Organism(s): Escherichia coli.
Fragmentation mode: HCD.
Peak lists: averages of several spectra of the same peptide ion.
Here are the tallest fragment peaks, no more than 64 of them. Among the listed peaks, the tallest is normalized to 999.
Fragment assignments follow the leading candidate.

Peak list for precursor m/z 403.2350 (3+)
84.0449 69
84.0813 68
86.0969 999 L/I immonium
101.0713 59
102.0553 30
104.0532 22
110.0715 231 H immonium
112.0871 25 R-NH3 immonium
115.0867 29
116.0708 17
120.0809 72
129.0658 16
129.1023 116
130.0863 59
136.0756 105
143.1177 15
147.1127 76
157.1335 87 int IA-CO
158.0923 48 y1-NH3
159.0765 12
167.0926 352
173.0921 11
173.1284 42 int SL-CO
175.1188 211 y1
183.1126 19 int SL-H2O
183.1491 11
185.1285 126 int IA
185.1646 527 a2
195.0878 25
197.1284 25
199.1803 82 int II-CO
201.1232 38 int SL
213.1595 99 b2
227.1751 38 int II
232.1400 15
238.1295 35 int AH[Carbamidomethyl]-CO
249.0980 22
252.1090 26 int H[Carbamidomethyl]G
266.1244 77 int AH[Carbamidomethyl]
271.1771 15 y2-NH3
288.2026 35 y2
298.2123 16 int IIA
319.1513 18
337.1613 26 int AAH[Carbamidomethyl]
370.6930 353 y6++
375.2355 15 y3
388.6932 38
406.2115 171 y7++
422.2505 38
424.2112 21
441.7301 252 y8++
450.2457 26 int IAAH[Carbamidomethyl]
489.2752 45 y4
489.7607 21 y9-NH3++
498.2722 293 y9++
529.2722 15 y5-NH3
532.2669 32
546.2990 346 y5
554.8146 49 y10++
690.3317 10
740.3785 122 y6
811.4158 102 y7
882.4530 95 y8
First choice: VIIAAH[Carbamidomethyl]GNSLR (prob. 0.99)
Intensity explained: 77%; Bond coverage: 10 of 10; Protein match: 2,3-bisphosphoglycerate-dependent phosphoglycerate mutase (gpmA, P62707); Protein's organism: Escherichia coli